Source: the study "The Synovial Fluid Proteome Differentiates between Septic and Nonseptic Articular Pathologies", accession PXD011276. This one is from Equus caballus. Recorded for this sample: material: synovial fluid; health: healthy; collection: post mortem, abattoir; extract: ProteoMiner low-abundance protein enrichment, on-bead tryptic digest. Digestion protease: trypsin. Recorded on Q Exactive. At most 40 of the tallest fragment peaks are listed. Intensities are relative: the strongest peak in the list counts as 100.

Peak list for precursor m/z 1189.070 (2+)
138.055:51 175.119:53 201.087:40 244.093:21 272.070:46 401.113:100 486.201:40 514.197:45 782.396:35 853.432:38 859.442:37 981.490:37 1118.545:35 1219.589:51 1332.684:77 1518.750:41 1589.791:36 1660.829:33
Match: AEMADQAAAWLTHQAGFQGAFR (prob. 0.90)
Mods: none | Theoretical neutral mass: 2376.1069 Da | Matched intensity: 61% | Taxon: Equus caballus | Residues whose order the peaks leave open: A1-E2, M3-A7, G16-F21
Ion assignments: 175.119: y(1) | 782.396: y(7) | 853.432: y(8) | 981.490: y(9) | 1118.545: y(10) | 1219.589: y(11) | 1332.684: y(12) | 1518.750: y(13) | 1589.791: y(14) | 1660.829: y(15) | 201.087: b(2) | 244.093: internal-DQ